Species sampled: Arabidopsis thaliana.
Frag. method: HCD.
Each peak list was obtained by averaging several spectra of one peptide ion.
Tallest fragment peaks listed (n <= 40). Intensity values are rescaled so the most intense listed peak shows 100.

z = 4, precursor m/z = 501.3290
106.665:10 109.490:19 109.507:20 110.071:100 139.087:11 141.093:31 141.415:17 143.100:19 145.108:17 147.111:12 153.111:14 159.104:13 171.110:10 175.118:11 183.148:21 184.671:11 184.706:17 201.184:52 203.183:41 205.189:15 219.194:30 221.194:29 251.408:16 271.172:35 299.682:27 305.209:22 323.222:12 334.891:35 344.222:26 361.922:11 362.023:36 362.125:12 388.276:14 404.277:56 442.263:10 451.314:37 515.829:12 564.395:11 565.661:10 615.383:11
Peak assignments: 451.314 [y1], 564.395 [y2], 404.277 [b1], 271.172 [b2++], 299.682 [b3++], 515.829 [b4++], 344.222 [b4+++], 110.071 [imm(H)], 305.209 [intact tag]
Assignment: [iTRAQ8plex]-VHGK[iTRAQ8plex]PLPTIK[iTRAQ8plex]
Confidence: 99%
Could also be: none
Share of listed intensity explained: 36%
Protein match: Putative elongation factor TypA-like SVR3, chloroplastic (SVR3, F4K410)
Location: 369-378
Taxon: Arabidopsis thaliana
Residues the ladder does not order: P5-T8